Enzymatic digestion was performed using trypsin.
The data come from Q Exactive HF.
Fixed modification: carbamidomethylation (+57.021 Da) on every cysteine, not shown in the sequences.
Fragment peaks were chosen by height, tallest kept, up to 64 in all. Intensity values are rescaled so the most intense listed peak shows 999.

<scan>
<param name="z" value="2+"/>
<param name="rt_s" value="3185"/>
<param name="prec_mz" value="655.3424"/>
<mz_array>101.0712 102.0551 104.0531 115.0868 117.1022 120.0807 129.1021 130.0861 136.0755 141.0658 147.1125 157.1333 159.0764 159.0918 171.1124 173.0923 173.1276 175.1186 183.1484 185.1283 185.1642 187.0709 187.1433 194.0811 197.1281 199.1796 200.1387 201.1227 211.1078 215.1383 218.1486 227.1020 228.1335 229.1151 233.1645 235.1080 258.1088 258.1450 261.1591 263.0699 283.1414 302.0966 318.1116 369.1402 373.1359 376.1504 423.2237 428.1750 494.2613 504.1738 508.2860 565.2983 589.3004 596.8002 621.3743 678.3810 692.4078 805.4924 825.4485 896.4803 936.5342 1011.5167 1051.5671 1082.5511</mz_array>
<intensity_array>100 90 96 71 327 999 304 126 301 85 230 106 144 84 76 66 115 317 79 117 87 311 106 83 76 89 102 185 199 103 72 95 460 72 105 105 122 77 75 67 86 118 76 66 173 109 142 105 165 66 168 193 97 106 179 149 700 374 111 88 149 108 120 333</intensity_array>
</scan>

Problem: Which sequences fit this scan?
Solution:
- VQADAFLAAFQ(deam)K, probability 0.98

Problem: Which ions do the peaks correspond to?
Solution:
immonium F 120.08
b2 228.13
y10 1082.55
y1-H2O 129.10
y1 147.11
b2-NH3 211.11
y5 565.30
y4 494.26
y6 678.38
y3 423.22
y1-NH3 130.09
int(ADA) 258.11
y7 825.45
y9 1011.52
y11-H2O++ 596.80
a2 200.14
immonium Q 101.07
y8 896.48
y2-H2O 258.15

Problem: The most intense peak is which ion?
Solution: For m/z 120.0807, the assignment is immonium F: the immonium ion of phenylalanine.

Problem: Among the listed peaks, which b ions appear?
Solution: b2.

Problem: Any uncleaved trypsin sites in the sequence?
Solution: Zero missed sites.